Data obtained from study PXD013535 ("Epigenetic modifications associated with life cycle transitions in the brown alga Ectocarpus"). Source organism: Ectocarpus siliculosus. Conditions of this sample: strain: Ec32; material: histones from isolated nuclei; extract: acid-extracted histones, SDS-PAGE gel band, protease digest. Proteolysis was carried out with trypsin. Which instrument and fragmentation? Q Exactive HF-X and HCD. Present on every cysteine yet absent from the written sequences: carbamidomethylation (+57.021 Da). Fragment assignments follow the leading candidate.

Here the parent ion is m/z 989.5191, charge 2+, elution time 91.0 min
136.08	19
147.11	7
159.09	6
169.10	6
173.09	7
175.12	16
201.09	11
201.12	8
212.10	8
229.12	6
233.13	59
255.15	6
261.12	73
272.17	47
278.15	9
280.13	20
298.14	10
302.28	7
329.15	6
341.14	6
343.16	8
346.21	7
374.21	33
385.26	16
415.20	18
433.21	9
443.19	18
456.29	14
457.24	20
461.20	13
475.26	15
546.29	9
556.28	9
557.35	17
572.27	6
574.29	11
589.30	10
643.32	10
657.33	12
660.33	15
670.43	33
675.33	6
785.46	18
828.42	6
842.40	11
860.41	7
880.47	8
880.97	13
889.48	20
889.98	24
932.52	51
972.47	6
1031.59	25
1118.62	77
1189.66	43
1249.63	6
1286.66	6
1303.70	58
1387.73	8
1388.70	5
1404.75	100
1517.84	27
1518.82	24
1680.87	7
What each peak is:
mz,ion
1404.75,y13
1118.62,y10
261.12,internal-PY
233.13,internal-PY-CO
1303.70,y12
932.52,y8
272.17,y2
1189.66,y11
374.21,internal-PYL
670.43,y6
1517.84,y14
1031.59,y9
889.98,y16(2+) isotope
280.13,b3-H2O
889.48,y16(2+)
136.08,immonium Y
785.46,y7
443.19,b4-H2O
557.35,y5
385.26,y3
175.12,y1
660.33,internal-PYLTNA
475.26,internal-PYLT
456.29,y4
461.20,b4
880.97,y16-NH3(2+)
657.33,b6-H2O
574.29,b5
842.40,b8-H2O
201.09,b2
298.14,b3
589.30,internal-PYLTN
433.21,a4
546.29,a5
556.28,b5-H2O
880.47,y16-H2O(2+)
1387.73,y13-NH3
201.12,internal-N[+0.9840]L-CO
860.41,b8
173.09,a2
675.33,b6
255.15,y2-NH3
169.10,internal-AP
229.12,internal-N[+0.9840]L
Top hit: EAPYLTNASVFN[+0.9840]LTALPR - 99%
Modifications: deamidation on N12
Chemical formula: C90H140N22O28
Theoretical neutral mass: 1977.0207 Da
Error: +1.5 ppm
Backbone bonds with an ion: 16 of 17
Stretches of unproven order: E1-A2